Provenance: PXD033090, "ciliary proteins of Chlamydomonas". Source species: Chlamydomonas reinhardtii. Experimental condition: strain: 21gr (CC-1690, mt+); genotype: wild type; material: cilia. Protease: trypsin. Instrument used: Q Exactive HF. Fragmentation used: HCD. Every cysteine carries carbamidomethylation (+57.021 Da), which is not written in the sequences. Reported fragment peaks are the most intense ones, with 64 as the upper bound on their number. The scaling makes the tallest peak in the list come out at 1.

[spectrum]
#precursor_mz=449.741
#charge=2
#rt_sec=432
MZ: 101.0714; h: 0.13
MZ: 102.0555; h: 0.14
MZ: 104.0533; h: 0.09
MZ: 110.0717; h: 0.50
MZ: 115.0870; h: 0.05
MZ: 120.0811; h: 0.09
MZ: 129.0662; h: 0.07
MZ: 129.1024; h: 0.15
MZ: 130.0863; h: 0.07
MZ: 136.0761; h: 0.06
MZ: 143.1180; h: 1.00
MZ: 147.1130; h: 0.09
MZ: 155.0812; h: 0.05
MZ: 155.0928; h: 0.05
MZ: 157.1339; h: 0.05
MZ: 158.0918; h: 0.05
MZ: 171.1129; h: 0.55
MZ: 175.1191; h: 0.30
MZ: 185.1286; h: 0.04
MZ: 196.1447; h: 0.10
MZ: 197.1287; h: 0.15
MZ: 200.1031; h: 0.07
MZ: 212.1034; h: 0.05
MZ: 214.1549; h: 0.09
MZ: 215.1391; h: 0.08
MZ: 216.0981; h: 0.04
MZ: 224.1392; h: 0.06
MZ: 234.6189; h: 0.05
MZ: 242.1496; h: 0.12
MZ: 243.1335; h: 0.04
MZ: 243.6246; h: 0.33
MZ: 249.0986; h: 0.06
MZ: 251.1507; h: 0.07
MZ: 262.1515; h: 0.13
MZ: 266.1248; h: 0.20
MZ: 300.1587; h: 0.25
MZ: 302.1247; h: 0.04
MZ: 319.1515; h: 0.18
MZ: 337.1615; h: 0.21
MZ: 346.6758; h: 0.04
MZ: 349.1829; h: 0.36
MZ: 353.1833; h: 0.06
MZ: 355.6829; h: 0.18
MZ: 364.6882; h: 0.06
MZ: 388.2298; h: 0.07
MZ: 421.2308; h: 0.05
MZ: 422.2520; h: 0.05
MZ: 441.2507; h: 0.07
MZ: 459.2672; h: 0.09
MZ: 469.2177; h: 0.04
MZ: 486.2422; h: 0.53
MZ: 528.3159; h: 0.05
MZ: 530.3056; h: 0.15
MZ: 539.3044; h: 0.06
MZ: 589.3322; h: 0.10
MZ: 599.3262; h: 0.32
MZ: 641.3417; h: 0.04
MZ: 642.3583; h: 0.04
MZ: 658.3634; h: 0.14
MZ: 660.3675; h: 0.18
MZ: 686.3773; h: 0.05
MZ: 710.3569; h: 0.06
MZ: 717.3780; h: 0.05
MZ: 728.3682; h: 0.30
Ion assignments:
175.1191 y1 +R
262.1515 y2 +S
349.1829 y3 +S
486.2422 y4 +H
243.6246 y4++
599.3262 y5 +L
728.3682 y6 +E
364.6882 y6++
421.2308 y7++ +L
171.1129 b2 +GL
300.1587 b3 +E
158.0918 y1-NH3
469.2177 y4-NH3
234.6189 y4-H2O++
710.3569 y6-H2O
355.6829 y6-H2O++
143.1180 a2
215.1391 int. LE-CO
243.1335 int. LE
251.1507 int. LH
102.0555 imm(E)
110.0717 imm(H)
ID: GLELHSSR
Confidence: 0.99
Modified residues: none
Precursor neutral mass: 897.467 Da
Order taken from the database: none